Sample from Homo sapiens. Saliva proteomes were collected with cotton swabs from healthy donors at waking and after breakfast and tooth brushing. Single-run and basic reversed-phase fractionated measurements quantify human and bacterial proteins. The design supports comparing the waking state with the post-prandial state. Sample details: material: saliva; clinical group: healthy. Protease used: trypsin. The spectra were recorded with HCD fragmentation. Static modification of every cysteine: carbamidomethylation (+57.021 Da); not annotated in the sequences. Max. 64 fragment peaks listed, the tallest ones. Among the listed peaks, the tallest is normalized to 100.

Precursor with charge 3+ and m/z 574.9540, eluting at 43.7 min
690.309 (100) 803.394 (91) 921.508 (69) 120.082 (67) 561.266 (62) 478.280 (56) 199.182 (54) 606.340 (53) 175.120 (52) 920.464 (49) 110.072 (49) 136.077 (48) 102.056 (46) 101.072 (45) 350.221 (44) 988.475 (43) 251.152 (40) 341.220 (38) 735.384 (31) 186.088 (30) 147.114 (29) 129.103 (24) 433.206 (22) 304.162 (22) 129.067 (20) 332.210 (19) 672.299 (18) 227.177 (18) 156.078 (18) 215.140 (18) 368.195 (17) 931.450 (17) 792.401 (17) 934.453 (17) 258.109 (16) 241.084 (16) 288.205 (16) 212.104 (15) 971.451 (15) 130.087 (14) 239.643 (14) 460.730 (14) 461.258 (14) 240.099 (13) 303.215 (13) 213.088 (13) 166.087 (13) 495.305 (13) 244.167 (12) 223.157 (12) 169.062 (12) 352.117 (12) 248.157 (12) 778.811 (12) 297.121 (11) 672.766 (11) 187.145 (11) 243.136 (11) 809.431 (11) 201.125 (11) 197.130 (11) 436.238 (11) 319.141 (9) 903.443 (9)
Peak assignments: 175.120 = y1 +R, 304.162 = y2 +E, 433.206 = y3 +Q[Deamidated], 561.266 = y4 +Q, 690.309 = y5 +E, 803.394 = y6 +L, 931.450 = y7 +Q, 988.475 = y8 +G, 251.152 = b2 +HL, 350.221 = b3 +V, 478.280 = b4 +Q, 239.643 = b4(2+), 606.340 = b5 +Q, 735.384 = b6 +E, 368.195 = b6(2+), 792.401 = b7 +G, 920.464 = b8 +Q, 672.299 = y5-18, 971.451 = y8-17, 332.210 = b3-18, 461.258 = b4-17, 903.443 = b8-17, 223.157 = a2, 186.088 = internal GQ, 215.140 = internal LE-28, 240.099 = internal QE-18, 243.136 = internal LE, 258.109 = internal QE, 341.220 = internal LVQ, 101.072 = imm. Q, 102.056 = imm. E, 110.072 = imm. H
Likeliest peptide: HLVQQEGQLEQQ[Deamidated]ER
Assignment confidence: probable, 95%
Runners-up: none found
PTMs: deamidation on Q12 | Calculated monoisotopic mass: 1721.8333 Da | Error: +4.0 ppm | Bond coverage: 12 of 13 | Species: Homo sapiens | Precursor neutral mass: 1721.840 Da | Stretches of unproven order: H1-L2